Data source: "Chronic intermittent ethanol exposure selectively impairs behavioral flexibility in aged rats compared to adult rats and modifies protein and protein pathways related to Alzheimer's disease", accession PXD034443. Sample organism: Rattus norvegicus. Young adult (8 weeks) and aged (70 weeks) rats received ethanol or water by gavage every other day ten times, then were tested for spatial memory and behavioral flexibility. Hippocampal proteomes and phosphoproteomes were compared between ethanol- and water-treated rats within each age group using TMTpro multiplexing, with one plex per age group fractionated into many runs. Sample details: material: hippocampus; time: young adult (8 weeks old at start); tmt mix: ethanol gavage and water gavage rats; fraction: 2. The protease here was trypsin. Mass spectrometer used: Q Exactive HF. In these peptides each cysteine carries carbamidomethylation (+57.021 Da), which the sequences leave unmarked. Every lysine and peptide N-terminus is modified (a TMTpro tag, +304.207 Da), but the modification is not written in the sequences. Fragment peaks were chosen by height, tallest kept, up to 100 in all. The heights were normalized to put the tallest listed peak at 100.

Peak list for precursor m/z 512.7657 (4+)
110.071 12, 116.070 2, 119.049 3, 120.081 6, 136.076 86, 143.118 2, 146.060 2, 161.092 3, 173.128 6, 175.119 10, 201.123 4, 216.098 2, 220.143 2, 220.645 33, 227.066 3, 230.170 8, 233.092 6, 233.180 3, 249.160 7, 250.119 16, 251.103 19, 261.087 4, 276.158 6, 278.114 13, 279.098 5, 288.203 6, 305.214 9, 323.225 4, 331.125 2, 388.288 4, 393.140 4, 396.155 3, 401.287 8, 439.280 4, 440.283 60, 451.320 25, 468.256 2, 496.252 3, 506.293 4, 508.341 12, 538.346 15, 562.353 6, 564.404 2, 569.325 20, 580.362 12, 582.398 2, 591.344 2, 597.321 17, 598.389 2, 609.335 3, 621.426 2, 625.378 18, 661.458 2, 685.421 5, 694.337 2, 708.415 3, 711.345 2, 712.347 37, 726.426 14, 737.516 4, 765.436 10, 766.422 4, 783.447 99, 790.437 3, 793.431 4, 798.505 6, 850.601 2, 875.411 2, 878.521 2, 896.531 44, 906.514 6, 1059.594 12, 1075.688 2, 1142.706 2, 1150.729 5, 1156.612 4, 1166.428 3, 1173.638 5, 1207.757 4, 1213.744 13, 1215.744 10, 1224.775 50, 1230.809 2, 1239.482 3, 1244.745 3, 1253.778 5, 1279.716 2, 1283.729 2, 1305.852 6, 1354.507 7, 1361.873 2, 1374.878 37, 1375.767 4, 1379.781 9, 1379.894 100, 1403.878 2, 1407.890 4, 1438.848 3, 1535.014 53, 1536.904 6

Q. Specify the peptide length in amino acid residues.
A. The peptide has 14 residues.

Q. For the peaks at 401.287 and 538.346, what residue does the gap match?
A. The gap amounts to 137.059; the matching residue is histidine (H) at residue mass 137.059.

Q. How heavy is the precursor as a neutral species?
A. Mass (neutral) 2047.034 Da, computed as (m/z − 1.00728) × 4.

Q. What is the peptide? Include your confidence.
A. YEN[Deamidated]YNYLGTSHLLR (prob. 99%)

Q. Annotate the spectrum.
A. immonium H (110.071), immonium Y (136.076), y1 (175.119), int. YN-CO (250.119), int. N[Deamidated]Y-CO (251.103), int. YN (278.114), int. N[Deamidated]Y (279.098), y2 (288.203), whole tag (305.214), int. N[Deamidated]YN (393.140), y3 (401.287), a1 (440.283), y4 (538.346), a2 (569.325), b2 (597.321), y5 (625.378), b3-H2O (694.337), y6-H2O (708.415), b3 (712.347), y6 (726.426), y7-H2O (765.436), y7-NH3 (766.422), y7 (783.447), b4 (875.411), y8-H2O (878.521), y8 (896.531), y9 (1059.594), y10-NH3 (1156.612), y10 (1173.638)

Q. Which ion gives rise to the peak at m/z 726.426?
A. The identity of the m/z 726.426 peak is y6: the last 6 residues (TSHLLR), charge 1+.

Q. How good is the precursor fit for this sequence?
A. The error is +0.1 ppm relative to the theoretical m/z of 512.7657.